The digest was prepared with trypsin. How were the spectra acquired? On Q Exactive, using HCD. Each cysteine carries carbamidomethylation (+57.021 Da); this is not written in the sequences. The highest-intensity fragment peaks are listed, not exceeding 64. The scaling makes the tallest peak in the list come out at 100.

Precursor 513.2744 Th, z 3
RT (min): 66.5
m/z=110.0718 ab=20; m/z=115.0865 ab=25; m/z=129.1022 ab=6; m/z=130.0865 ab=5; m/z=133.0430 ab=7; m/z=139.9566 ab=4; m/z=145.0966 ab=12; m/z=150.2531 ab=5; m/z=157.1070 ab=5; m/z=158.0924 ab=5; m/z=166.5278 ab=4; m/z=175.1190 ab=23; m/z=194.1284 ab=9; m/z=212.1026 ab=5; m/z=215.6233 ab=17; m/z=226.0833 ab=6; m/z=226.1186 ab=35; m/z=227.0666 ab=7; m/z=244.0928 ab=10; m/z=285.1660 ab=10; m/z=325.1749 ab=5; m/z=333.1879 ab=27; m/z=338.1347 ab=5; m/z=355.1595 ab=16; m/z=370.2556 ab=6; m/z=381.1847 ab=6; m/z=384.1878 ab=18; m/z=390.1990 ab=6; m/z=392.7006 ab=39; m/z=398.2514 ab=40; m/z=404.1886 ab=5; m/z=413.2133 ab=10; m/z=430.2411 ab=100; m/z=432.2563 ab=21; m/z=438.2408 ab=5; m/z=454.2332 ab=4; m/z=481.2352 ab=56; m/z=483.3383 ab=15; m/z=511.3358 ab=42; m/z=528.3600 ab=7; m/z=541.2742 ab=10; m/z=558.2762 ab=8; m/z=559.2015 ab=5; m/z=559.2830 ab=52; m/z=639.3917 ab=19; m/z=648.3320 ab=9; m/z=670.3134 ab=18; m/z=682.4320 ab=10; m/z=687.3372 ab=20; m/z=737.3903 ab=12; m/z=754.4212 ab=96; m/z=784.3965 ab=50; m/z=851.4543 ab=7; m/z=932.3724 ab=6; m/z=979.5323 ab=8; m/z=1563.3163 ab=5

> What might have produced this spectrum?
RQLLQDPQEPSAR
Match confidence: very strong, 99%

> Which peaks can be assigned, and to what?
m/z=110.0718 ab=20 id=?; m/z=115.0865 ab=25 id=?; m/z=129.1022 ab=6 id=?; m/z=130.0865 ab=5 id=?; m/z=133.0430 ab=7 id=?; m/z=139.9566 ab=4 id=?; m/z=145.0966 ab=12 id=?; m/z=150.2531 ab=5 id=?; m/z=157.1070 ab=5 id=y1-H2O; m/z=158.0924 ab=5 id=y1-NH3; m/z=166.5278 ab=4 id=?; m/z=175.1190 ab=23 id=y1; m/z=194.1284 ab=9 id=?; m/z=212.1026 ab=5 id=?; m/z=215.6233 ab=17 id=y4 2+; m/z=226.0833 ab=6 id=?; m/z=226.1186 ab=35 id=PQ internal; m/z=227.0666 ab=7 id=?; m/z=244.0928 ab=10 id=QD internal; m/z=285.1660 ab=10 id=b2; m/z=325.1749 ab=5 id=?; m/z=333.1879 ab=27 id=y3; m/z=338.1347 ab=5 id=?; m/z=355.1595 ab=16 id=PQE internal; m/z=370.2556 ab=6 id=a3; m/z=381.1847 ab=6 id=?; m/z=384.1878 ab=18 id=y7-NH3 2+; m/z=390.1990 ab=6 id=?; m/z=392.7006 ab=39 id=y7 2+; m/z=398.2514 ab=40 id=b3; m/z=404.1886 ab=5 id=?; m/z=413.2133 ab=10 id=y4-NH3; m/z=430.2411 ab=100 id=y4; m/z=432.2563 ab=21 id=?; m/z=438.2408 ab=5 id=?; m/z=454.2332 ab=4 id=LQDP internal; m/z=481.2352 ab=56 id=?; m/z=483.3383 ab=15 id=a4; m/z=511.3358 ab=42 id=b4; m/z=528.3600 ab=7 id=?; m/z=541.2742 ab=10 id=y5-H2O; m/z=558.2762 ab=8 id=?; m/z=559.2015 ab=5 id=?; m/z=559.2830 ab=52 id=y5; m/z=639.3917 ab=19 id=b5; m/z=648.3320 ab=9 id=?; m/z=670.3134 ab=18 id=y6-NH3; m/z=682.4320 ab=10 id=?; m/z=687.3372 ab=20 id=y6; m/z=737.3903 ab=12 id=b6-NH3; m/z=754.4212 ab=96 id=b6; m/z=784.3965 ab=50 id=y7; m/z=851.4543 ab=7 id=?; m/z=932.3724 ab=6 id=?; m/z=979.5323 ab=8 id=b8; m/z=1563.3163 ab=5 id=?

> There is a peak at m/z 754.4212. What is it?
What appears at m/z 754.4212 is b6, namely the first 6 residues (RQLLQD), charge 1+.

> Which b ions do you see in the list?
b2, b3, b4, b5, b6 and b8.

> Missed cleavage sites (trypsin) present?
Uncut after R1; total 1.